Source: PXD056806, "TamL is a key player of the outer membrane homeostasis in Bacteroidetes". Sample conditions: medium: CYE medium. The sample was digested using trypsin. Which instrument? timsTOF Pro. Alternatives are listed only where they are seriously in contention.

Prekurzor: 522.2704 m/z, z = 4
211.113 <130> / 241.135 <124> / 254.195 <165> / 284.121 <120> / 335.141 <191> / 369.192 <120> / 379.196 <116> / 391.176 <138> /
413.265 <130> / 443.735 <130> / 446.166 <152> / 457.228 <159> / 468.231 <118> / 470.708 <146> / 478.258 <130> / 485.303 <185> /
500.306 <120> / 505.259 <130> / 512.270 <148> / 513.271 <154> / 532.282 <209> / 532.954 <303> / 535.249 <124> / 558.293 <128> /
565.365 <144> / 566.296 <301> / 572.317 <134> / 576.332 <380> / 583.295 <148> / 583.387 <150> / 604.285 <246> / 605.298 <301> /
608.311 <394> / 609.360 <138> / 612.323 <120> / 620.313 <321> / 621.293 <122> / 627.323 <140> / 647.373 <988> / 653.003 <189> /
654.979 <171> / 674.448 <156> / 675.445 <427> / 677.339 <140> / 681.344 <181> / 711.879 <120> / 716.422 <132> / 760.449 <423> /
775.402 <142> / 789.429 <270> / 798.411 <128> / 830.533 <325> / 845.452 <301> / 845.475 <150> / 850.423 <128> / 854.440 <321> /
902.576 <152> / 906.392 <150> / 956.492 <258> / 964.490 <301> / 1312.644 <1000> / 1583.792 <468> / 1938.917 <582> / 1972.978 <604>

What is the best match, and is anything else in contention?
{"INYTGPKPPYTHLNVDEK": "99%"}

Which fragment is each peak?
379.196 b7-17(2+) | 391.176 y3 | 457.228 b12(3+) | 513.271 y13(3+) | 532.282 y14(3+) | 532.954 b14(3+) | 566.296 b10(2+) | 604.285 y5 | 608.311 y10(2+) | 620.313 y16(3+) | 711.879 y12-18(2+) | 854.440 y7 | 1312.644 y11 | 1972.978 y17

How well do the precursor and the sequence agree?
Compared with the calculated m/z (522.2706), the error amounts to -0.3 ppm.

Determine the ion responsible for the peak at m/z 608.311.
m/z 608.311 is due to y10(2+), that is, the last 10 residues (PYTHLNVDEK), charge 2+.